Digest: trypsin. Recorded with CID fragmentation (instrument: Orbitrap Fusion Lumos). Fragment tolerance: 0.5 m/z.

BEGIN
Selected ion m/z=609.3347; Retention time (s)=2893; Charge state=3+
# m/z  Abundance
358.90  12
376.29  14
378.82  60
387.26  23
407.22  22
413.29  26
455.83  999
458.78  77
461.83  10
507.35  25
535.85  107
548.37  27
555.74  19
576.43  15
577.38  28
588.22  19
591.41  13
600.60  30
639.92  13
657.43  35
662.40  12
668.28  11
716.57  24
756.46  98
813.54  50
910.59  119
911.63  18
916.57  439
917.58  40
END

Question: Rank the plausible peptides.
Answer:
- [TMT6plex]-AVQEVC[Carbamidomethyl]PPPAGDK[TMT6plex] - confident, 99%

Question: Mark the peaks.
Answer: 378.82 is b5++; 407.22 is y6++; 455.83 is y7++; 458.78 is b6++; 507.35 is b7++; 535.85 is y8++; 548.37 is y3+; 657.43 is b4+; 716.57 is y5+; 756.46 is b5+; 813.54 is y6+; 910.59 is y7+; 911.63 is y7+ iso1; 916.57 is b6+; 917.58 is b6+ iso1

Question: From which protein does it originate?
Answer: ATP-dependent DNA helicase DDX31 (DDX31, Q9H8H2), residues 459 to 471.

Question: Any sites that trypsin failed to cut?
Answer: No.